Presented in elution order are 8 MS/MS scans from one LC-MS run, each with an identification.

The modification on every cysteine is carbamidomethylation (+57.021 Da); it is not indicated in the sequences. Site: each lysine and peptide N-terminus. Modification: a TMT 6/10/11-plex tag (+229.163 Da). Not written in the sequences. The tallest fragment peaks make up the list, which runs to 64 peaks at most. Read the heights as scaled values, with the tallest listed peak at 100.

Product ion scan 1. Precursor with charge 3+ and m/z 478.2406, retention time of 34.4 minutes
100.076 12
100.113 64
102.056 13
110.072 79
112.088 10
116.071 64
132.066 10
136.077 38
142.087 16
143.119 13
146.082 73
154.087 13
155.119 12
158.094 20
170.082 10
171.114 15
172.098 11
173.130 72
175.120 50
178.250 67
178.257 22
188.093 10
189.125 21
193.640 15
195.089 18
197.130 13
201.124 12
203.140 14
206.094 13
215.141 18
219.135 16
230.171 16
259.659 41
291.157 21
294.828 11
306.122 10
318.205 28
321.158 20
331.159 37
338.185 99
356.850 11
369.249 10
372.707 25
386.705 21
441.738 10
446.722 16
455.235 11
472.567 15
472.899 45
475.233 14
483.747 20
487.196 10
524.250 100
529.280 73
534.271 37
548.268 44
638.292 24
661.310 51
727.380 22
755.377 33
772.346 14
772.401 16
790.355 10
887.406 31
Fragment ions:
  102.056 immonium E
  110.072 immonium H
  112.088 immonium R-NH3
  136.077 immonium Y
  158.094 y1-NH3+
  175.120 y1+
  193.640 b1++
  195.089 internal HG
  230.171 cleaved tag
  321.158 y2-NH3+
  331.159 y5++
  338.185 y2+
  386.705 b4++
  446.722 b5-NH3++
  455.235 b5++
  472.567 prec-NH3+++
  475.233 b6-NH3++
  483.747 b6++
  487.196 internal HGEY
  524.250 y4+
  529.280 b2-NH3+
  548.268 b7++
  661.310 y5+
  755.377 b4-NH3+
  772.346 y6-H2O+
  772.401 b4+
  790.355 y6+
  887.406 y7+
Proposed peptides: {"RCPEHGEYR": "99%"}
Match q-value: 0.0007 | Order not fixed by the main ion series: none

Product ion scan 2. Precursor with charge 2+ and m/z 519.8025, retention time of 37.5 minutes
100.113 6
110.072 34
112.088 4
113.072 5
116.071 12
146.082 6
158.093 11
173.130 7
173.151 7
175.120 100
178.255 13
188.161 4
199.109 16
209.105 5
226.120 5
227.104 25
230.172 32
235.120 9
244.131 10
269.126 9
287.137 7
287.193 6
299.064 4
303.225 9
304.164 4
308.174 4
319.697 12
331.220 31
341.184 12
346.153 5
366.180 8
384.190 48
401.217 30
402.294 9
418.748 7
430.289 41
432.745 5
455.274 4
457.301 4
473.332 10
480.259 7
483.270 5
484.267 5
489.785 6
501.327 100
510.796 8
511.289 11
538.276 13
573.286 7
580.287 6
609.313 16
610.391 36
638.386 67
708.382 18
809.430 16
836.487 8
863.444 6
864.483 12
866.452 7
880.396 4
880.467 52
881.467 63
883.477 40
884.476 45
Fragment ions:
  110.072 immonium H
  112.088 immonium R-NH3
  158.093 y1-NH3+
  175.120 y1+
  199.109 internal PE-CO
  209.105 internal AH
  227.104 internal PE
  230.172 cleaved tag
  235.120 internal HP
  287.137 y2-NH3+
  303.225 a1+
  304.164 y2+
  308.174 internal VAH
  319.697 b4++
  331.220 b1+
  384.190 y3-NH3+
  401.217 y3+
  402.294 a2+
  430.289 b2+
  432.745 b6++
  473.332 a3+
  501.327 b3+
  510.796 prec-H2O++
  511.289 prec-NH3++
  538.276 y4+
  609.313 y5+
  610.391 a4+
  638.386 b4+
  708.382 y6+
  836.487 a6+
  864.483 b6+
Proposed peptides: {"TVAHPER": "99%"}
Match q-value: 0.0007 | Order not fixed by the main ion series: none

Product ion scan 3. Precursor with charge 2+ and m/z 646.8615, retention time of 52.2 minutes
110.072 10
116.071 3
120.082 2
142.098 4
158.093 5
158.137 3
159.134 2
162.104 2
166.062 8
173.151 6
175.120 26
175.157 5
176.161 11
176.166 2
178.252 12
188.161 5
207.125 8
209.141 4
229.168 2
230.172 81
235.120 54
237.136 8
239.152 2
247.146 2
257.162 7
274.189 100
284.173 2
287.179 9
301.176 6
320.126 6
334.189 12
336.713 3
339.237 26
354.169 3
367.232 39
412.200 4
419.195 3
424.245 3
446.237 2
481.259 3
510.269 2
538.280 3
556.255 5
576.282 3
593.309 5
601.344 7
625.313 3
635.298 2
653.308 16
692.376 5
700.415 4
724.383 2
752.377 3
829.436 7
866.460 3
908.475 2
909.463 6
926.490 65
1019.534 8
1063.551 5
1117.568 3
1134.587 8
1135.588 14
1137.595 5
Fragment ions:
  110.072 immonium H
  120.082 immonium F
  158.093 y1-NH3+
  175.120 y1+
  207.125 internal PH-CO
  209.141 internal HV-CO
  230.172 cleaved tag
  235.120 internal PH
  237.136 internal HV
  247.146 internal VF
  257.162 y2-NH3+
  274.189 y2+
  320.126 internal FGD
  334.189 internal PHV
  339.237 a1+
  367.232 b1+
  419.195 internal VFGD
  424.245 b5++
  446.237 y4+
  481.259 internal PHVF
  510.269 b7++
  538.280 internal PHVFG
  576.282 y5-NH3+
  593.309 y5+
  601.344 b3+
  653.308 internal PHVFGD
  692.376 y6+
  700.415 b4+
  829.436 y7+
  908.475 y8-H2O+
  909.463 y8-NH3+
  926.490 y8+
  1019.534 b7+
Proposed peptides: {"HPHVFGDVR": "99%"}
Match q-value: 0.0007 | Order not fixed by the main ion series: G6-D7

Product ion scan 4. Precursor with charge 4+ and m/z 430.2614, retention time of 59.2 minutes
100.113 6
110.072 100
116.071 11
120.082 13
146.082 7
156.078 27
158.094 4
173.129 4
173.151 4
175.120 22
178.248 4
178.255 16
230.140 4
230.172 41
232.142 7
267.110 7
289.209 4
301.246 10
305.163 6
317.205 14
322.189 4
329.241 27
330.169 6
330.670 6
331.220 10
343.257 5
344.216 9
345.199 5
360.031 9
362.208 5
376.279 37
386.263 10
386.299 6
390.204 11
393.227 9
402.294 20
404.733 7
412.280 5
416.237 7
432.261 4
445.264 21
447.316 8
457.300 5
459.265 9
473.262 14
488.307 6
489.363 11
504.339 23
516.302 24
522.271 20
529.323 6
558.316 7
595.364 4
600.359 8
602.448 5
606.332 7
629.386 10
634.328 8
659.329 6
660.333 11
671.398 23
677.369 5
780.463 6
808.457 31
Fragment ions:
  110.072 immonium H
  230.172 cleaved tag
  376.279 y1+
  393.227 internal LAAH
  404.733 b6++
  416.237 b2+
  447.316 y2+
  473.262 b7++
  504.339 y3+
  529.323 b3+
  558.316 b9++
  595.364 y10++
  600.359 b4+
  671.398 b5+
  780.463 a6+
  808.457 b6+
Proposed peptides: {"GELAAHHVAVGAK": "99%"}
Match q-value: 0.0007 | Order not fixed by the main ion series: G1-E2, V8-A9

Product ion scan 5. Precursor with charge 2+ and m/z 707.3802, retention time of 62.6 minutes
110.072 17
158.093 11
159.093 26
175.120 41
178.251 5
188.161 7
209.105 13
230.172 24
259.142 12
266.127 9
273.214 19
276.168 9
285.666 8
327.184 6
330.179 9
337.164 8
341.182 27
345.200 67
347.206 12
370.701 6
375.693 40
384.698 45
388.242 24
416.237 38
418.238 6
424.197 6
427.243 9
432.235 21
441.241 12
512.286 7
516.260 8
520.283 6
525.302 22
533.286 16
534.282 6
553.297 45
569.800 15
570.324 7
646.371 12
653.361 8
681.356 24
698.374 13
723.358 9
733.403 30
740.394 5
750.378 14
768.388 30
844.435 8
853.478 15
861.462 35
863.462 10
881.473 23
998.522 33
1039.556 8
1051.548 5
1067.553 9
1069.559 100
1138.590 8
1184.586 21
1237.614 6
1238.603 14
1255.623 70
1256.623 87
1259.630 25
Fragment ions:
  110.072 immonium H
  158.093 y1-NH3+
  159.093 immonium W
  175.120 y1+
  209.105 internal AH
  230.172 cleaved tag
  259.142 y2-NH3+
  266.127 internal HQ
  276.168 y2+
  330.179 y3-NH3+
  337.164 internal AHQ
  345.200 b1+
  347.206 y3+
  375.693 b5-H2O++
  384.698 b5++
  388.242 a2+
  416.237 b2+
  424.197 internal AHQS
  432.235 b6-H2O++
  441.241 b6++
  516.260 y4-NH3+
  525.302 a3+
  533.286 y4+
  534.282 b7++
  553.297 b3+
  569.800 b8++
  646.371 y5+
  653.361 a4+
  681.356 b4+
  698.374 prec-H2O++
  733.403 y6+
  740.394 a5+
  750.378 b5-H2O+
  768.388 b5+
  844.435 y7-NH3+
  853.478 a6+
  861.462 y7+
  863.462 b6-H2O+
  881.473 b6+
  998.522 y8+
  1039.556 a7+
  1051.548 y9-H2O+
  1067.553 b7+
  1069.559 y9+
  1138.590 b8+
Proposed peptides: {"DAHQSLWATR": "99%"}
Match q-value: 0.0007 | Order not fixed by the main ion series: none

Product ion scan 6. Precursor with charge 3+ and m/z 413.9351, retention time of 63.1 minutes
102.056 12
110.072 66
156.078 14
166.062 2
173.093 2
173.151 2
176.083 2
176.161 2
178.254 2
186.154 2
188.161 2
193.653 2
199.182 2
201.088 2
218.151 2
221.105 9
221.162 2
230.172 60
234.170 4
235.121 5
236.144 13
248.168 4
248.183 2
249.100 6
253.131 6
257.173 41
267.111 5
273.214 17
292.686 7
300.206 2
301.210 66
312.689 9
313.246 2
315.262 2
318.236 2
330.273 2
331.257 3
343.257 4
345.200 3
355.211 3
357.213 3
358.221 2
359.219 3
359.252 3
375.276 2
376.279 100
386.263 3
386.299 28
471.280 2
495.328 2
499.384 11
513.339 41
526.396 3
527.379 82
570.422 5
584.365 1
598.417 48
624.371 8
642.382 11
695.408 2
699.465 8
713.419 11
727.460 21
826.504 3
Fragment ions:
  102.056 immonium E
  110.072 immonium H
  173.093 internal AE-CO
  201.088 internal AE
  230.172 cleaved tag
  249.100 internal EH-H2O
  257.173 y2++
  267.111 internal EH
  273.214 a1+
  301.210 b1+
  312.689 y3-H2O++
  357.213 y4++
  359.252 y1-NH3+
  376.279 y1+
  386.299 a2+
  495.328 y2-H2O+
  499.384 a3+
  513.339 y2+
  527.379 b3+
  570.422 a4+
  598.417 b4+
  624.371 y3-H2O+
  642.382 y3+
  695.408 y4-H2O+
  699.465 a5+
  713.419 y4+
  727.460 b5+
  826.504 y5+
Proposed peptides: {"AIIAEHK": "99%"}
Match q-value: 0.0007 | Order not fixed by the main ion series: none

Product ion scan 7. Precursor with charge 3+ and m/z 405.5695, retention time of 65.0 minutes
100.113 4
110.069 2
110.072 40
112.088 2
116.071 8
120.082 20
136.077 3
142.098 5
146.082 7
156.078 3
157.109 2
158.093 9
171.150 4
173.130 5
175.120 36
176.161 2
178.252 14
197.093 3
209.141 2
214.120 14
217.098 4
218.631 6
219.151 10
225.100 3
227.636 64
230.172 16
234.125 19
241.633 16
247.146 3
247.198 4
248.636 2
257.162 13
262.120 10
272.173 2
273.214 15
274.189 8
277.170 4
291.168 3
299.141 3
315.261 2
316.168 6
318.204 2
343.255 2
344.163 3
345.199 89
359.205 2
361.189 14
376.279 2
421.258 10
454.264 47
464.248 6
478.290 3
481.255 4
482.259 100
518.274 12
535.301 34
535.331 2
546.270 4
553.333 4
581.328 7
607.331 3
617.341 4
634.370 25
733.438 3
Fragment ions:
  110.072 immonium H
  112.088 immonium R-NH3
  120.082 immonium F
  157.109 y1-H2O+
  158.093 y1-NH3+
  175.120 y1+
  214.120 internal VN
  219.151 internal FV-CO
  230.172 cleaved tag
  234.125 internal NF-CO
  241.633 b2++
  247.146 internal FV
  257.162 y2-NH3+
  262.120 internal NF
  274.189 y2+
  291.168 b3++
  345.199 b1+
  361.189 internal VNF
  421.258 y3+
  454.264 a2+
  464.248 b2-H2O+
  482.259 b2+
  518.274 y4-NH3+
  535.301 y4+
  553.333 a3+
  581.328 b3+
  617.341 y5-NH3+
  634.370 y5+
  733.438 y6+
Proposed peptides: {"DHVVNFVR": "99%"}
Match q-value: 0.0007 | Order not fixed by the main ion series: none

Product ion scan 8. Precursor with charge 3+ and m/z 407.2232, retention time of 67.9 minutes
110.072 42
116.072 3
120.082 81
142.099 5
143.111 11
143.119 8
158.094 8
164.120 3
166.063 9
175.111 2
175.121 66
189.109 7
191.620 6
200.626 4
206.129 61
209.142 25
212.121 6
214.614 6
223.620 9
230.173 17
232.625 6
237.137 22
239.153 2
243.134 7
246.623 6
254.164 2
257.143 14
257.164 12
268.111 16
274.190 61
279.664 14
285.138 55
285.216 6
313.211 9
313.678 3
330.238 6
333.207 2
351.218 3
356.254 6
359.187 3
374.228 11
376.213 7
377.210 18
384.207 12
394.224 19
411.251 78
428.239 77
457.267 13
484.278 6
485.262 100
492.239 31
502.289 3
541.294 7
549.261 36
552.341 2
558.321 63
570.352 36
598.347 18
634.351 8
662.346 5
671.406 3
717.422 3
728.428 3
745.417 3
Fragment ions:
  110.072 immonium H
  120.082 immonium F
  158.094 y1-NH3+
  175.121 y1+
  206.129 y3++
  209.142 internal HV-CO
  230.173 cleaved tag
  237.137 internal HV
  257.143 internal FH-CO
  257.164 y2-NH3+
  274.190 y2+
  279.664 y4++
  285.138 internal FH
  377.210 b1+
  384.207 internal FHV
  394.224 y3-NH3+
  411.251 y3+
  428.239 b2-CH4SO+
  485.262 b3-CH4SO+
  492.239 b2+
  541.294 y4-NH3+
  549.261 b3+
  558.321 y4+
  598.347 b4-CH4SO+
  634.351 a4+
  662.346 b4+
  671.406 y5+
  728.428 y6+
  745.417 b5-CH4SO+
Proposed peptides: {"M[Oxidation]DGIFHVR": "99%"}
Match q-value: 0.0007 | Order not fixed by the main ion series: none

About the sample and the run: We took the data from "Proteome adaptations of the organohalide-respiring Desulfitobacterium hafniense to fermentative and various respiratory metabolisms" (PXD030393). Sample organism: Desulfitobacterium hafniense DCB-2. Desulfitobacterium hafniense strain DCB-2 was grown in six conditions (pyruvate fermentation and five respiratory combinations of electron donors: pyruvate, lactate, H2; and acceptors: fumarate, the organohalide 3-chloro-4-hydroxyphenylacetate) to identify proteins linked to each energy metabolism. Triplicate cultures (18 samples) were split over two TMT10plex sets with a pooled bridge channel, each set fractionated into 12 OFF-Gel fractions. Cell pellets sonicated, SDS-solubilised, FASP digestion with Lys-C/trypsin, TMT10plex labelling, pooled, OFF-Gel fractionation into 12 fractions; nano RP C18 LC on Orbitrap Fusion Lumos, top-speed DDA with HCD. Experimental condition: strain: DCB-2; material: cells; extract: OFF-Gel peptide fraction; fraction: 10. For digestion, trypsin was used. Mass spectrometer Orbitrap Fusion Lumos, fragmentation HCD.